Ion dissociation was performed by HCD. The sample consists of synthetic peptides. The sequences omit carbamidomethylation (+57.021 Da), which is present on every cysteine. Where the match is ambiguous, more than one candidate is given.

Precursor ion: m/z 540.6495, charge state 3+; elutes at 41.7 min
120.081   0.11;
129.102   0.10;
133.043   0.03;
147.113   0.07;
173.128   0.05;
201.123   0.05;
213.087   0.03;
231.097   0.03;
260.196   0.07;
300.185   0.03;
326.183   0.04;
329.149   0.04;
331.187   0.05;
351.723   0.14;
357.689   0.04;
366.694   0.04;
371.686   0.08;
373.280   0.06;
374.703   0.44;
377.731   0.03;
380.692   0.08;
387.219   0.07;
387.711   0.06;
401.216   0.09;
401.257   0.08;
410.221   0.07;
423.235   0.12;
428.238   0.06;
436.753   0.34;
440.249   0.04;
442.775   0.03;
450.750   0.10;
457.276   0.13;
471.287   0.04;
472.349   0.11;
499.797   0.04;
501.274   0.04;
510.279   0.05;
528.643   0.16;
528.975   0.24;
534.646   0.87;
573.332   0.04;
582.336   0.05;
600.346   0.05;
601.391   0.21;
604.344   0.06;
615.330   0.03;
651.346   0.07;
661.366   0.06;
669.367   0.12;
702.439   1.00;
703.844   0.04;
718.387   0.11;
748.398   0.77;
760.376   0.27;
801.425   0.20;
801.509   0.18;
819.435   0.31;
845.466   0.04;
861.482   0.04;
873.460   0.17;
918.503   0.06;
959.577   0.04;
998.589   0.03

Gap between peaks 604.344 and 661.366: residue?
Taking the difference yields 57.022, in agreement with glycine (G), residue mass 57.021.

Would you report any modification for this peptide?
No modification to report.

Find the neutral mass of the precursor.
Taking the proton mass 1.00728 off the m/z and then multiplying by 3 gives 1618.927 Da.

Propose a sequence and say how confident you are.
KTVQFGGTVTEVLLK (almost certain)

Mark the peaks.
y1 +K	147.113
y2 +L	260.196
y3 +L	373.280
y4 +V	472.349
y5 +E	601.391
y6 +T	702.439
y6^2+	351.723
y7 +V	801.509
y7^2+	401.257
y9 +GT	959.577
y11^2+ +FG	582.336
b4	457.276
b5 +F	604.344
b6 +G	661.366
b6^2+	331.187
b7 +G	718.387
b8 +T	819.435
b8^2+	410.221
b9 +V	918.503
b10^2+ +T	510.279
y1-H2O	129.102
y8-H2O^2+	442.775
y9-H2O^2+	471.287
y10-H2O	998.589
y10-H2O^2+	499.797
y11-H2O^2+	573.332
b4-NH3	440.249
b8-H2O	801.425
b8-H2O^2+	401.216
b9-H2O^2+	450.750
b10-H2O^2+	501.274
b12-H2O^2+	615.330
precursor-H2O^3+	534.646
int TV-CO	173.128
int TV	201.123
int TE-H2O	213.087
int TE	231.097
imm. F	120.081